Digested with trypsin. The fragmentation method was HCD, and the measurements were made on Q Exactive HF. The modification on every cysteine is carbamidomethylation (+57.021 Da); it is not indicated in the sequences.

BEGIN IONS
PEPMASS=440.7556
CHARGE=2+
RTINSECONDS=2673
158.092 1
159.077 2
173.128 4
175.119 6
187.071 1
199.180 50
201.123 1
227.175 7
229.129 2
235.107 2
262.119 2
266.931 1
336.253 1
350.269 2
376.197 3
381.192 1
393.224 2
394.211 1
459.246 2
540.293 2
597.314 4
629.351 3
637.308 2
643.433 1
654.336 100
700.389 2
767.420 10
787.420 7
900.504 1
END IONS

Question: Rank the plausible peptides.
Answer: LIGGFFAR
Posterior probability: 99%

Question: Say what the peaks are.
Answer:
- 158.09: y1-NH3
- 175.12: y1
- 199.18: a2
- 227.18: b2
- 229.13: y2-NH3
- 262.12: internal GGF
- 376.20: y3-NH3
- 393.22: y3
- 540.29: y4
- 597.31: y5
- 637.31: y6-NH3
- 654.34: y6
- 767.42: y7

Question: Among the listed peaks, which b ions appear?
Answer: b2.

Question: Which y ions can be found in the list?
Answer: y1, y3, y4, y5, y6 and y7.